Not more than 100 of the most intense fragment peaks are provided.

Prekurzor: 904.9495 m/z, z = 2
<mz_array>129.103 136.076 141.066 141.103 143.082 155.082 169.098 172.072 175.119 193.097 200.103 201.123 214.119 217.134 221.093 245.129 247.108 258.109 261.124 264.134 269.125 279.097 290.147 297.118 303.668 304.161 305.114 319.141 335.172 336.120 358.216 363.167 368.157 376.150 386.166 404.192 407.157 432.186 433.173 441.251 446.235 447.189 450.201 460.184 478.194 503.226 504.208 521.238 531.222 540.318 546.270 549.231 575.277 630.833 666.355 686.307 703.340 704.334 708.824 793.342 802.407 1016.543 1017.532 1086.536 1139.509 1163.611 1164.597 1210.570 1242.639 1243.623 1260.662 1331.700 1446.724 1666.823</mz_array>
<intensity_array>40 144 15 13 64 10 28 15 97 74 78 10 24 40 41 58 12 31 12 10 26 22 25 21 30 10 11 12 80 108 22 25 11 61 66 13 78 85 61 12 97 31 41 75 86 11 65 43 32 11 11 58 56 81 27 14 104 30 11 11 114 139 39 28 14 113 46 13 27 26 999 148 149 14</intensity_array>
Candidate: AAGYDAPFLTVQEGVDR
Probability: 0.99
Runners-up: -
Elemental formula: C80H121N21O27; Theoretical neutral mass: 1807.8741 Da; Bond coverage: 13 of 16; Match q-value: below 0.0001; Measured neutral mass: 1807.884 Da; Residues the ladder does not order: L9-T10, G14-V15
Fragment ions: 175.119 (y1), 290.147 (y2), 446.235 (y4), 575.277 (y5), 703.340 (y6), 802.407 (y7), 1016.543 (y9), 1163.611 (y10), 1260.662 (y11), 630.833 (y11^2+), 1331.700 (y12), 666.355 (y12^2+), 1446.724 (y13), 1666.823 (y15), 143.082 (b2), 200.103 (b3), 363.167 (b4), 478.194 (b5), 549.231 (b6), 686.307 (y6-NH3), 1242.639 (y11-H2O), 1243.623 (y11-NH3), 460.184 (b5-H2O), 531.222 (b6-H2O), 335.172 (a4), 450.201 (a5), 521.238 (a6), 141.103 (int(AP-CO)), 169.098 (int(AP)), 193.097 (int(GY-CO)), 201.123 (int(TV)), 217.134 (int(PF-CO)), 221.093 (int(GY)), 245.129 (int(PF)), 258.109 (int(QE)), 279.097 (int(YD)), 336.120 (int(GYD)), 358.216 (int(PFL)), 407.157 (int(AGYD)), 447.189 (int(YDAP)), 136.076 (imm Y)

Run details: The sample was sourced from Burkholderia sp. H5.7(2011). The sample: strain: SRS-46; genome: SAMN08567954; material: cells; treatment: untreated (no uranium); dose: 0 µM uranium; time: 1 day; medium: 4 M medium with 0.04% yeast extract. The protease used was trypsin. The data come from Q Exactive.